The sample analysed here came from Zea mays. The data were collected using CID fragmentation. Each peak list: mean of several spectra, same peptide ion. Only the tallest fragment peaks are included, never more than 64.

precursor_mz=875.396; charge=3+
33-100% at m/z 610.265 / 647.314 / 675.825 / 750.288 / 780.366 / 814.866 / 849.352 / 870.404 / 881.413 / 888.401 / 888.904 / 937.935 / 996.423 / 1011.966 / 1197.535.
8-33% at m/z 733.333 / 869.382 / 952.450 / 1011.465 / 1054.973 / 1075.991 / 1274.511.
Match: TEGGEEFVFYDGPPFATGLPHYGH
Reliability: confident
Modifications: none; Formula: C123H162N28O37; Calculated monoisotopic mass: 2623.1656 Da; Bonds covered: 13 of 23; Order not shown by the fragments: T1-E2, G3-E5, P13-F15, G18-L19, P20-H24
Assigned peaks:
- 849.352: b8
- 888.904: y16^2 13C
- 610.265: y5
- 814.866: y15^2
- 1197.535: y22^2
- 647.314: y12^2
- 881.413: y8
- 675.825: y13^2
- 888.401: y16^2
- 937.935: y17^2
- 750.288: b7
- 780.366: y7
- 1011.966: y18^2 13C
- 996.423: b9
- 869.382: parent-18^3
- 733.333: y14^2
- 1011.465: y18^2
- 952.450: y9
- 1075.991: y19^2
- 1274.511: b11